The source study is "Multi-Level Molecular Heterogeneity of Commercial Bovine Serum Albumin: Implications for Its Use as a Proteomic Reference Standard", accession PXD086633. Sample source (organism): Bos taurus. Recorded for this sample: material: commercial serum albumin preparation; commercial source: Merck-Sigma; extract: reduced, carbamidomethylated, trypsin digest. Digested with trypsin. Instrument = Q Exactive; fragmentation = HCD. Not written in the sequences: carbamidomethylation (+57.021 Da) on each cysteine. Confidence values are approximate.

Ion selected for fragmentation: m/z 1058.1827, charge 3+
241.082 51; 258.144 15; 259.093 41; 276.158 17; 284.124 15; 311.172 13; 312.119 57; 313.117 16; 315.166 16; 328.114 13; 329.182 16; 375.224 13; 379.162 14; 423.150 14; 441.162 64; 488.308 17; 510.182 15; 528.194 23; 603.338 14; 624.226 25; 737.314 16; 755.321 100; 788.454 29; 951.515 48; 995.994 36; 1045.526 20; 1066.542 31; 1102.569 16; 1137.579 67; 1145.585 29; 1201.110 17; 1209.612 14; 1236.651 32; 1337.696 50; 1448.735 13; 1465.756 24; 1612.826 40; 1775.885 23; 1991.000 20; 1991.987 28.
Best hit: (-17.03)-QAEESNLQSLVSQYFQTVADYGKDLVEK
Match confidence: 0.98
Mods: cyclisation to pyroglutamate on the N-terminus; Formula: C140H214N34O50; Matched intensity: 92%; Bonds covered: 20 of 27; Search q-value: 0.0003; Source protein: Apolipoprotein A-II (APOA2, P81644); Precursor neutral mass: 3171.526 Da; Residues the ladder does not order: Q1-E3, N6-L7, S9-L10, S12-Q13, G22-K23, E27-K28
Peaks accounted for: internal-EE-H2O 241.082 | y2-H2O 258.144 | internal-EE 259.093 | y2 276.158 | a3 284.124 | internal-LQS-H2O 311.172 | b3 312.119 | internal-SNL 315.166 | internal-LQS 329.182 | y3 375.224 | internal-SQY 379.162 | b4-H2O 423.150 | b4 441.162 | y4 488.308 | b5-H2O 510.182 | b5 528.194 | y5 603.338 | b6-H2O 624.226 | b7-H2O 737.314 | b7 755.321 | y7 788.454 | y8 951.515 | y17^2 995.994 | y18^2 1045.526 | y9 1066.542 | y10 1137.579 | y20^2 1145.585 | y21-NH3^2 1201.110 | y21^2 1209.612 | y11 1236.651 | y12 1337.696 | y13-NH3 1448.735 | y13 1465.756 | y14 1612.826 | y15 1775.885